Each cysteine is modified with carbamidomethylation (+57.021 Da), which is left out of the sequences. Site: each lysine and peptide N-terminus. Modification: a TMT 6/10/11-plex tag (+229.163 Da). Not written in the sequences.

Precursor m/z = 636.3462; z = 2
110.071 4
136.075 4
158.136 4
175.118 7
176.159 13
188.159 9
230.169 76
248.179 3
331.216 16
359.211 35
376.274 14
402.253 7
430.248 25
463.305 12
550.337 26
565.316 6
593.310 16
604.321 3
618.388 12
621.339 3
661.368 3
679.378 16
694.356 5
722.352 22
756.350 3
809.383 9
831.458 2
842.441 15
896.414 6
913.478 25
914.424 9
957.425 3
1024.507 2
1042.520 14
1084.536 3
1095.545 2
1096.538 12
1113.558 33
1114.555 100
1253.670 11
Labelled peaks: y(1)+ +K 376.27, y(2)+ +S 463.31, y(3)+ +S 550.34, y(4)+ +E 679.38, y(5)+ +Y 842.44, y(6)+ +A 913.48, b(1)+ +E 359.21, b(2)+ +A 430.25, b(3)+ +Y 593.31, b(4)+ +E 722.35, b(5)+ +S 809.38, b(6)+ +S 896.41, y(4)-H2O+ 661.37, a(1)+ 331.22, a(2)+ 402.25, a(3)+ 565.32, a(4)+ 694.36, immonium Y 136.08, tag ion 230.17
Leading candidate: EAYESSK (prob. 99%)
Modifications: only the fixed ones; Elemental formula: C50[13C]8H92N10[15N]2O19; Theoretical neutral mass: 1270.6811 Da; Mass error: -2.5 ppm; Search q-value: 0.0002; Species: Nematostella vectensis; Precursor neutral mass: 1270.678 Da

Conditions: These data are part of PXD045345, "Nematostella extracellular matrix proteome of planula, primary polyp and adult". The sample was prepared from Nematostella vectensis. The sample: material: decellularized mesoglea (extracellular matrix). Protease for the digest: trypsin. Instrument = Q Exactive.